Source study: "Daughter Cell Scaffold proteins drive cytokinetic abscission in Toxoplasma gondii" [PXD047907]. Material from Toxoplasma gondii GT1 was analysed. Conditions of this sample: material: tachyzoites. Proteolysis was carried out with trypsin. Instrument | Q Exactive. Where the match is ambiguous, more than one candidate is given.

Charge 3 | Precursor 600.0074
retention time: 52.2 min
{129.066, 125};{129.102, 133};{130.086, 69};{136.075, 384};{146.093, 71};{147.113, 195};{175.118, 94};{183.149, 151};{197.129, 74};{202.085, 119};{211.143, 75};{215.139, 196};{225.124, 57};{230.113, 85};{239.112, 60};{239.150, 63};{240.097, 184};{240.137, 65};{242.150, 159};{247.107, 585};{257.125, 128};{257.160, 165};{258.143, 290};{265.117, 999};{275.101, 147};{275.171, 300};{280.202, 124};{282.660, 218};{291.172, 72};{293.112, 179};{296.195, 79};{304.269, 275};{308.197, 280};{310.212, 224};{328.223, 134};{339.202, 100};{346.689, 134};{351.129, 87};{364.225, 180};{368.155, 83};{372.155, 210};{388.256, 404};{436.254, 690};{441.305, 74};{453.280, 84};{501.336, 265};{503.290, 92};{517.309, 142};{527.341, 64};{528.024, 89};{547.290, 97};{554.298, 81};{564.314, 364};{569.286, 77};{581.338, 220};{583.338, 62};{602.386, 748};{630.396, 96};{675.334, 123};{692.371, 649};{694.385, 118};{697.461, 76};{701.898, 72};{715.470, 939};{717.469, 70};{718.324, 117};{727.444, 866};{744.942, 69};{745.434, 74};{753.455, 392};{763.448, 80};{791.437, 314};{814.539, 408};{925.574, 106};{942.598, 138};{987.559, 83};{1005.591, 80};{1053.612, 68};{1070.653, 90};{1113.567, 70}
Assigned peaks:
m/z 129.10: y1-H2O
m/z 130.09: y1-NH3
m/z 136.08: imm Y
m/z 147.11: y1
m/z 183.15: PL-CO internal
m/z 197.13: LT-H2O internal
m/z 211.14: PL internal
m/z 215.14: LT internal
m/z 242.15: LQ internal
m/z 257.13: QQ internal
m/z 257.16: y2-H2O
m/z 258.14: y2-NH3
m/z 265.12: a2
m/z 275.10: b2-H2O
m/z 275.17: y2
m/z 293.11: b2
m/z 308.20: PPL internal
m/z 310.21: LTL-H2O internal
m/z 328.22: LTL internal
m/z 339.20: PLQ internal
m/z 372.16: b3-H2O
m/z 388.26: y3
m/z 436.25: PPLQ internal
m/z 441.31: LTLL internal
m/z 501.34: y4
m/z 564.31: PPLQQ internal
m/z 602.39: y5
m/z 692.37: PPLQQQ internal
m/z 694.39: PLQQQV internal
m/z 697.46: y6-H2O
m/z 715.47: y6
m/z 744.94: y13-NH3^2
m/z 753.46: y13^2
m/z 814.54: y7
m/z 925.57: y8-NH3
m/z 942.60: y8
m/z 1070.65: y9
Candidate sequences:
  EYPPLQQQVLTLLQK - 99%
Elemental formula: C83H136N20O24 | Monoisotopic mass: 1797.0036 Da | Error: -1.8 ppm | Intensity explained: 63% | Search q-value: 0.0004 | Protein match: leucine--tRNA ligase (TGGT1_292080, S7UPR1) | Neutral mass: 1797.000 Da